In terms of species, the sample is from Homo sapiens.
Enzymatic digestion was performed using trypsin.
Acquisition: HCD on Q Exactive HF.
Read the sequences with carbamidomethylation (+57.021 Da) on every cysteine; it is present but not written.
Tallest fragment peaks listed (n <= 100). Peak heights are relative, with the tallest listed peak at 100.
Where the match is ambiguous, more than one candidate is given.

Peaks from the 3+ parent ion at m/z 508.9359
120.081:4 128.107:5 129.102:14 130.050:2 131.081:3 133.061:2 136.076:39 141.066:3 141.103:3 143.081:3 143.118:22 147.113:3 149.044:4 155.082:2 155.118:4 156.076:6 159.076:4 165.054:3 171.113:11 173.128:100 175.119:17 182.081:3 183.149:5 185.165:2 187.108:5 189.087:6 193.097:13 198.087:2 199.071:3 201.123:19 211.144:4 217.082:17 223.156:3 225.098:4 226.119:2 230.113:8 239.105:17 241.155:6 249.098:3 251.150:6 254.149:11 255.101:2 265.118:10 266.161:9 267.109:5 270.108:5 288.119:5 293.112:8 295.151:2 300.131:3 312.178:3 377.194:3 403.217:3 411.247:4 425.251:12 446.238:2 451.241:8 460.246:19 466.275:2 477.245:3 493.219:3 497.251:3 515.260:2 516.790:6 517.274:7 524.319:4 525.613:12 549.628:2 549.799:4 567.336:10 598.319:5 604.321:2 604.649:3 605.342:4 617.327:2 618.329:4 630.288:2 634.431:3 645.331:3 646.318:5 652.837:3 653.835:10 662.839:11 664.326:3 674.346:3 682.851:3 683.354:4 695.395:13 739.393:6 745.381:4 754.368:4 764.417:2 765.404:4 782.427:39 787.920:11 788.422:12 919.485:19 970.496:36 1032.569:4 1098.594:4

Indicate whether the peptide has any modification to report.
Modifications to report: none.

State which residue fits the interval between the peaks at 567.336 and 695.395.
Measured gap 128.059 versus residue mass 128.059: a match to glutamine (Q).

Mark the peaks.
175.12	y1 +R
312.18	y2 +H
411.25	y3 +V
567.34	y5 +GV
695.40	y6 +Q
782.43	y7 +S
919.49	y8 +H
460.25	y8++
1032.57	y9 +L
516.79	y9++
598.32	y10++ +Y
662.84	y11++ +E
201.12	b2 +TV
295.15	y2-NH3
764.42	y7-H2O
765.40	y7-NH3
451.24	y8-H2O++
653.84	y11-H2O++
173.13	a2
223.16	LH-CO internal
225.10	HS internal
251.15	LH internal
265.12	EY-CO internal
293.11	EY internal
136.08	imm. Y

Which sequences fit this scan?
TVEYLHSQGVVHR
P(correct): 99%

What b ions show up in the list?
b2.